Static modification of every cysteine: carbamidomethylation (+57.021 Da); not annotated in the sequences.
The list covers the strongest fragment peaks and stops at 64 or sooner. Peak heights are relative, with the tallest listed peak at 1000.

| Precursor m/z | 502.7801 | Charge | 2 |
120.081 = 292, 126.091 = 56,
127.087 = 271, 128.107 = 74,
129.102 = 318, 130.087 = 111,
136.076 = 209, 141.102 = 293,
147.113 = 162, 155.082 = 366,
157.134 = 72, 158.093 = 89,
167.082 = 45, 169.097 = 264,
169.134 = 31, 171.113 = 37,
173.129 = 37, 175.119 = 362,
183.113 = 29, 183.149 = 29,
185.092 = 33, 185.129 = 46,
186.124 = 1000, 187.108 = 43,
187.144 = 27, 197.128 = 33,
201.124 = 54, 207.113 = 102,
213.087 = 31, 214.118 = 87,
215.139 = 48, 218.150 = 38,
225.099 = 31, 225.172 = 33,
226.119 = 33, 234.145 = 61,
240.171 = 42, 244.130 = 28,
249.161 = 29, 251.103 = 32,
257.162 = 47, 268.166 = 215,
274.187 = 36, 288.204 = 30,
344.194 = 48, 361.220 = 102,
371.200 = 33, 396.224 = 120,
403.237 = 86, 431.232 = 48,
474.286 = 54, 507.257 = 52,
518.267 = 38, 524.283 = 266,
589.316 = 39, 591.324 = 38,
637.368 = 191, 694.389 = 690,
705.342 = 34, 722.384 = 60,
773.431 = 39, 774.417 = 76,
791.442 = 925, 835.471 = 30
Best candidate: NVPGLYSVR, probability 0.99
PTMs: none | Calculated mass: 1003.5451 Da | Error: +0.6 ppm | Matched intensity: 69% | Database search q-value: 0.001 | From protein: BON domain-containing protein (TDE_0009, Q73RS6) | Residues: 100-108 | Taxon: Treponema denticola | Observed mass: 1003.546 Da | Order not shown by the fragments: N1-V2
Identified fragments: a2 at 186.124, y7 at 791.442, y6 at 694.389, int(PG) at 155.082, y1 at 175.119, int(PG-28) at 127.087, y4 at 524.283, int(SV-18) at 169.097, int(PGL) at 268.166, Y immonium at 136.076, y5 at 637.368, y7^2+ at 396.224, y3 at 361.220, y1-17 at 158.093, b2 at 214.118, y7-17 at 774.417, y4-17 at 507.257, int(PGLY) at 431.232, y3-17 at 344.194, y2-17 at 257.162, int(SV) at 187.108, y7-18 at 773.431, int(GL) at 171.113, y2 at 274.187, int(VP) at 197.128, int(YS) at 251.103, int(VP-28) at 169.134

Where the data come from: Species: Treponema denticola ATCC 35405. The sample: strain: ATCC 35405. The peptides come from proteins digested with trypsin. Run on Q Exactive, fragmented with HCD.